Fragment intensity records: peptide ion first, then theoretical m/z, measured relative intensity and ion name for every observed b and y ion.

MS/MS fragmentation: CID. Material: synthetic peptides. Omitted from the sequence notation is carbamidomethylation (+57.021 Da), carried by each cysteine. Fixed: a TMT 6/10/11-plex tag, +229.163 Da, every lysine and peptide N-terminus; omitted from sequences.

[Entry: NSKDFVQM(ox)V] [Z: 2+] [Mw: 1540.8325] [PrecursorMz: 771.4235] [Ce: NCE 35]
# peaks
1277.725:5 "b7+"
1198.634:4 "y8+"
1149.667:20 "b6+"
1111.602:2 "y7+"
1050.598:6 "b5+"
903.530:38 "b4+"
788.503:4 "b3+"
754.344:11 "y6+"
712.884:39 "b8++"
639.317:100 "y5+"
575.337:31 "b6++"
556.305:3 "y7++"
525.803:6 "b5++"
492.249:1 "y4+"
452.269:60 "b4++"
431.245:7 "b2+"
393.180:5 "y3+"
344.213:4 "b1+"
265.122:2 "y2+"

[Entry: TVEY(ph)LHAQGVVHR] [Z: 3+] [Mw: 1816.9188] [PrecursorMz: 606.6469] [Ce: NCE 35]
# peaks
1052.502:4 "b6+"
1016.575:2 "y9+"
915.443:40 "b5+"
903.491:8 "y8+"
822.411:39 "b12++"
802.359:13 "b4+"
766.432:65 "y7+"
753.881:22 "b11++"
744.361:6 "y12++"
704.347:32 "b10++"
695.395:55 "y6+"
694.827:2 "y11++"
654.813:12 "b9++"
630.306:13 "y10++"
626.302:26 "b8++"
567.336:48 "y5+"
562.273:41 "b7++"
559.329:19 "b3+"
526.754:100 "b6++"
510.315:7 "y4+"
508.791:3 "y9++"
452.249:21 "y8++"
430.286:5 "b2+"
411.246:12 "y3+"
383.720:2 "y7++"
331.218:2 "b1+"
312.178:6 "y2+"
175.119:5 "y1+"

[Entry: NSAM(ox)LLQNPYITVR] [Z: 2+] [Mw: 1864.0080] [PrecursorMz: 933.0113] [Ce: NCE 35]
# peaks
1216.705:33 "y10+"
1117.587:67 "b8+"
1103.621:67 "y9+"
1003.544:33 "b7+"
990.537:67 "y8+"
875.486:33 "b6+"
862.478:67 "y7+"
762.402:33 "b5+"
748.435:100 "y6+"
502.282:33 "b3+"

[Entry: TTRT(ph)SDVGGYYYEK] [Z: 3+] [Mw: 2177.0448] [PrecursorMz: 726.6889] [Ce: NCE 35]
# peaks
1409.679:10 "y10+"
1347.614:1 "b10+"
1322.647:2 "y9+"
1207.620:22 "y8+"
1184.551:1 "b9+"
1108.551:35 "y7+"
1070.508:2 "b7+"
1051.530:10 "y6+"
994.508:13 "y5+"
971.440:5 "b6+"
924.424:5 "y13++"
901.895:15 "b13++"
873.901:7 "y12++"
856.413:2 "b5+"
837.374:22 "b12++"
831.445:31 "y4+"
795.850:7 "y11++"
769.381:3 "b4+"
755.842:28 "b11++"
705.343:100 "y10++"
674.311:45 "b10++"
668.382:49 "y3+"
661.827:10 "y9++"
604.313:6 "y8++"
592.779:14 "b9++"
588.367:4 "b3+"
564.268:17 "b8++"
554.779:5 "y7++"
535.758:32 "b7++"
526.269:6 "y6++"
505.318:30 "y2+"
497.758:3 "y5++"
486.223:64 "b6++"
432.266:5 "b2+"
428.710:10 "b5++"
416.226:8 "y4++"
385.194:18 "b4++"
376.276:26 "y1+"
331.218:8 "b1+"
294.687:3 "b3++"

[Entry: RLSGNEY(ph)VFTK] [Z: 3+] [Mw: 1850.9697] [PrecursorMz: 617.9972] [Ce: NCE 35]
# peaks
1266.597:2 "y8+"
1228.593:2 "b8+"
1209.575:1 "y7+"
1129.524:2 "b7+"
1095.532:2 "y6+"
966.490:13 "y5+"
886.494:4 "b6+"
757.452:2 "b5+"
738.858:8 "b10++"
733.860:2 "y10++"
723.460:33 "y4+"
688.334:35 "b9++"
643.409:2 "b4+"
624.392:59 "y3+"
605.291:2 "y7++"
586.387:12 "b3+"
565.266:100 "b7++"
548.270:3 "y6++"
499.355:5 "b2+"
483.749:3 "y5++"
477.323:56 "y2+"
443.751:58 "b6++"
386.271:4 "b1+"
379.230:32 "b5++"
376.276:31 "y1+"
362.234:1 "y4++"
322.208:5 "b4++"
312.700:3 "y3++"
293.697:4 "b3++"
250.181:2 "b2++"
193.639:2 "b1++"

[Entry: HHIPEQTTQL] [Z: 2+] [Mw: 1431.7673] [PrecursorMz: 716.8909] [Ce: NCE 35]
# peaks
1173.621:2 "b8+"
1072.574:3 "b7+"
1066.553:3 "y9+"
971.526:7 "b6+"
929.494:4 "y8+"
843.467:5 "b5+"
816.410:65 "y7+"
651.344:47 "b9++"
617.372:100 "b3+"
590.314:4 "y5+"
587.314:4 "b8++"
536.790:3 "b7++"
504.288:16 "b2+"
486.267:3 "b6++"
367.229:4 "b1+"
361.208:1 "y3+"
260.160:1 "y2+"

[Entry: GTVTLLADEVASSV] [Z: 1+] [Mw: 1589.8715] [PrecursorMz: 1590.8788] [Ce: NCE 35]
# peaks
1473.800:16 "b13+"
1386.768:43 "b12+"
1299.736:88 "b11+"
1228.699:94 "b10+"
1129.630:98 "b9+"
1000.588:100 "b8+"
885.561:41 "b7+"
814.524:60 "b6+"
777.362:1 "y8+"
701.440:44 "b5+"
588.355:16 "b4+"
487.308:5 "b3+"

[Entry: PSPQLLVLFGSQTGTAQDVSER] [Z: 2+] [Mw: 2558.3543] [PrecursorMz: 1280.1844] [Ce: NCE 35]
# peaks
1955.080:6 "b17+"
1921.003:9 "y18+"
1827.021:6 "b16+"
1807.918:29 "y17+"
1755.984:9 "b15+"
1694.834:50 "y16+"
1597.915:18 "b13+"
1595.766:91 "y15+"
1496.867:21 "b12+"
1482.682:74 "y14+"
1368.809:9 "b11+"
1335.614:76 "y13+"
1281.777:6 "b10+"
1224.755:56 "b9+"
1191.560:12 "y11+"
1077.687:79 "b8+"
1063.501:18 "y10+"
964.603:100 "b7+"
962.454:18 "y9+"
905.432:9 "y8+"
904.463:3 "y17++"
865.534:74 "b6+"
804.385:12 "y7+"
752.450:47 "b5+"
733.348:6 "y6+"
639.800:6 "y12++"
639.366:26 "b4+"
605.289:9 "y5+"
490.262:41 "y4+"
414.255:18 "b2+"
391.194:3 "y3+"

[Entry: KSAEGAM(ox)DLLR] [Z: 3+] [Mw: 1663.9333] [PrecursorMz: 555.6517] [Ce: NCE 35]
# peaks
745.918:20 "b10++"
689.376:40 "b9++"
632.834:100 "b8++"
437.774:40 "b4++"
401.287:60 "y3+"

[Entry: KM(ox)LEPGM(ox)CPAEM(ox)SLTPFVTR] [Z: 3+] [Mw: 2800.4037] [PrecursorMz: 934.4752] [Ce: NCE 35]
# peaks
1825.828:1 "y16+"
1364.688:4 "y12+"
1277.700:1 "b7+"
1263.630:1 "b18++"
1214.095:1 "b17++"
1196.598:1 "y10+"
1092.035:5 "b15++"
1067.555:3 "y9+"
1041.511:2 "b14++"
977.939:3 "y17++"
976.590:8 "b4+"
920.520:2 "y8+"
913.418:100 "y16++"
867.935:3 "b11++"
836.381:3 "y14++"
833.488:2 "y7+"
803.414:2 "b10++"
762.863:1 "y13++"
720.404:5 "y6+"
719.369:3 "b8++"
682.848:2 "y12++"
639.354:1 "b7++"
619.356:8 "y5+"
488.799:6 "b4++"

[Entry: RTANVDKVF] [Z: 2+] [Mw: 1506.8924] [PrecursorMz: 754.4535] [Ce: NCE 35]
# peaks
1122.636:9 "y8+"
1021.588:4 "y7+"
950.551:1 "y6+"
886.494:79 "b6+"
836.508:2 "y5+"
771.467:2 "b5+"
737.440:28 "y4+"
672.399:45 "b4+"
622.413:100 "y3+"
558.356:1 "b3+"
487.319:1 "b2+"
475.779:3 "y6++"
443.751:3 "b6++"
386.271:4 "b1+"

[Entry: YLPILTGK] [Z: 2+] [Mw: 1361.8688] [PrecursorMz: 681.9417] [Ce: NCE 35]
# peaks
987.608:1 "b7+"
970.650:19 "y7+"
930.586:4 "b6+"
857.566:100 "y6+"
829.539:7 "b5+"
760.513:4 "y5+"
716.454:8 "b4+"
647.429:13 "y4+"
603.370:4 "b3+"
534.345:16 "y3+"
506.318:53 "b2+"
485.829:1 "y7++"
433.297:10 "y2+"
393.234:42 "b1+"
376.276:3 "y1+"

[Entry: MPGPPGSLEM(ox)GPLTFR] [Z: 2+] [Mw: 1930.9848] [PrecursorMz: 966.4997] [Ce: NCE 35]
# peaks
1571.789:83 "y15+"
1417.714:8 "y13+"
1320.662:8 "y12+"
1095.571:17 "b9+"
837.429:17 "y7+"
786.398:100 "y15++"
709.390:67 "b5+"
690.393:17 "y6+"
515.285:17 "b3+"
361.211:58 "b1+"

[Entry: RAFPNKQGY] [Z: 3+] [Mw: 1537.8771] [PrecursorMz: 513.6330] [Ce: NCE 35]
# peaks
1082.583:15 "y7+"
935.515:46 "y6+"
838.462:15 "y5+"
815.473:23 "b5+"
724.419:54 "y4+"
679.409:85 "b8++"
650.898:100 "b7++"
604.377:38 "b3+"
586.869:85 "b6++"
577.314:23 "y8++"
541.795:15 "y7++"
468.261:69 "y6++"
457.308:15 "b2+"
419.735:23 "y5++"
408.240:46 "b5++"
386.271:46 "b1+"
367.161:15 "y3+"
351.218:23 "b4++"
302.692:46 "b3++"
239.103:31 "y2+"
229.158:38 "b2++"
193.639:62 "b1++"
182.081:38 "y1+"